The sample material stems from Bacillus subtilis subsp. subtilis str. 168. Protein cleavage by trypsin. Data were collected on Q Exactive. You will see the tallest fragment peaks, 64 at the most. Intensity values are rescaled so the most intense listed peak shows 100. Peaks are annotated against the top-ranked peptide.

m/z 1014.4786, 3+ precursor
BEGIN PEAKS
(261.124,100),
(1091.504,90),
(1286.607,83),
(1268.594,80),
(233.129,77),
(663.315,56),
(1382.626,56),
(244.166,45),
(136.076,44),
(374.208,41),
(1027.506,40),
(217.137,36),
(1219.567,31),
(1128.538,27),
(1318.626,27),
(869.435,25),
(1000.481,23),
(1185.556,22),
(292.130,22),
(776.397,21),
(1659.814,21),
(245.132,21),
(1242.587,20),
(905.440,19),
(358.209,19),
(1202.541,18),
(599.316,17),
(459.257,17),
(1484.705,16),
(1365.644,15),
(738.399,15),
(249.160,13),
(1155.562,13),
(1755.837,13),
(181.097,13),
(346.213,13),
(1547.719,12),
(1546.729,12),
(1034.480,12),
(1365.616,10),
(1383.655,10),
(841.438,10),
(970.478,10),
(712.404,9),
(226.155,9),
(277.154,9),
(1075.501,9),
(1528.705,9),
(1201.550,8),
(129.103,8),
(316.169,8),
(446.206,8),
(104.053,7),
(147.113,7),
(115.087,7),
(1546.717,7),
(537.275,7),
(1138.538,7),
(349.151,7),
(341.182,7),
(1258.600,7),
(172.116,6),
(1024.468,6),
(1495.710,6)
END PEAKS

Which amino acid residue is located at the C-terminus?
Lysine, symbol K.

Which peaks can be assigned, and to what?
imm M = 104.053, y1-H2O+ = 129.103, imm Y = 136.076, y1+ = 147.113, a2+ = 217.137, y2-H2O+ = 226.155, internal-PY-CO = 233.129, y2+ = 244.166, b2+ = 245.132, internal-YI-CO = 249.160, internal-PY = 261.124, internal-YI = 277.154, internal-YQ = 292.130, b3+ = 316.169, y3-NH3+ = 341.182, internal-YQG = 349.151, y3+ = 358.209, internal-PYI = 374.208, y4+ = 459.257, internal-PYIY = 537.275, y6-CH4SO+ = 599.316, y6+ = 663.315, y7-CH4SO+ = 712.404, b7+ = 738.399, y7+ = 776.397, a8+ = 841.438, b8+ = 869.435, y8+ = 905.440, b9+ = 1000.481, y10-CH4SO+ = 1027.506, y9+ = 1034.480, y10+ = 1091.504, b10+ = 1128.538, y11-CH4SO+ = 1155.562, b11+ = 1185.556, y11-H2O+ = 1201.550, y11-NH3+ = 1202.541, y11+ = 1219.567, b12-H2O+ = 1268.594, b12+ = 1286.607, y12-CH4SO+ = 1318.626, b13-H2O+ = 1365.644, y12+ = 1382.626, b13+ = 1383.655, y13+ = 1495.710, b14-H2O+ = 1528.705, b14+ = 1546.717, b14+ 13C = 1547.719, b15+ = 1659.814, y15+ = 1755.837

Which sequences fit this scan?
#1 MLATAIHMMQGTPYIYQGEELGM[+15.9949]TNPK - almost certain

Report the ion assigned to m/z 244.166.
It is y2+ at m/z 244.166: the last 2 residues (PK), charge 1+.

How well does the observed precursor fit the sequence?
We calculate m/z 1014.4795, so the error is -0.9 ppm.